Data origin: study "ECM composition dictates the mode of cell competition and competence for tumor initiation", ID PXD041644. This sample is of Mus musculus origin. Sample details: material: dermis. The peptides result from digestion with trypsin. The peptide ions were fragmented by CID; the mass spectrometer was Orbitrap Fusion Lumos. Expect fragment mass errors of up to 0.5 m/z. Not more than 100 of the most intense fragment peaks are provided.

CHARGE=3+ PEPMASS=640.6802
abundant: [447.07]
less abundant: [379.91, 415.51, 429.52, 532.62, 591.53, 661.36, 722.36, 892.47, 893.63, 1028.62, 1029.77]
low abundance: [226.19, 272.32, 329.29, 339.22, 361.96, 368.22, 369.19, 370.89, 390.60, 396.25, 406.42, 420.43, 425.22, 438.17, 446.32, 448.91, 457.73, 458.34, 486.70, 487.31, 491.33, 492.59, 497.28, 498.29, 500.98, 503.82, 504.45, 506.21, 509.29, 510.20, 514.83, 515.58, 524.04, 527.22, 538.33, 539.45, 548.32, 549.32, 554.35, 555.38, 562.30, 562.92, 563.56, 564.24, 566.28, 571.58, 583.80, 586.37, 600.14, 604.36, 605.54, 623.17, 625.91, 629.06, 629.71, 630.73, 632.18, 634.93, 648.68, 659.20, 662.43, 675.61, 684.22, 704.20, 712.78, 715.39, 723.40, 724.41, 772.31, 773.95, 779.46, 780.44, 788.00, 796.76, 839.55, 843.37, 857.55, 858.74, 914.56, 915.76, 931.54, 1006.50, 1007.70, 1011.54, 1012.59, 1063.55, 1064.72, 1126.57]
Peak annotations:
* 329.29 = y3 +GPR
* 497.28 = y5 +PA
* 554.35 = y6 +G
* 722.36 = y8 +PA
* 361.96 = y8^2
* 779.46 = y9 +G
* 892.47 = y10 +P(ox)
* 447.07 = y10^2
* 1006.50 = y11 +N
* 503.82 = y11^2
* 1063.55 = y12 +G
* 532.62 = y12^2
* 715.39 = y16^2
* 491.33 = b2 +(tmtpro)-GE
* 604.36 = b3 +L
* 661.36 = b4 +G
* 379.91 = b5^2 +P
* 857.55 = b6 +V
* 429.52 = b6^2
* 914.56 = b7 +G
* 1028.62 = b8 +N
* 514.83 = b8^2
* 600.14 = b10^2 +P(ox)G
* 586.37 = b3-H2O
* 1011.54 = b8-NH3
* 498.29 = y5 M+1
* 555.38 = y6 M+1
* 605.54 = b3 M+1
* 662.43 = b4 M+1
* 723.40 = y8 M+1
* 780.44 = y9 M+1
* 858.74 = b6 M+1
* 893.63 = y10 M+1
* 1012.59 = b8-NH3 M+1
* 1029.77 = b8 M+1
Best match: (tmtpro)-GELGPVGNP(ox)GPAGPAGPR
Probability: 90%
Mods: a TMTpro tag on the N-terminus and oxidation on P9 | Calculated monoisotopic mass: 1919.0186 Da | Share of listed intensity explained: 65% | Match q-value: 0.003 | Protein: Collagen alpha-2(I) chain (Col1a2, Q01149) | Protein positions: 271-288 | Species: Mus musculus | Stretches of unproven order: G1-E2, P11-A12, P14-A15, G16-R18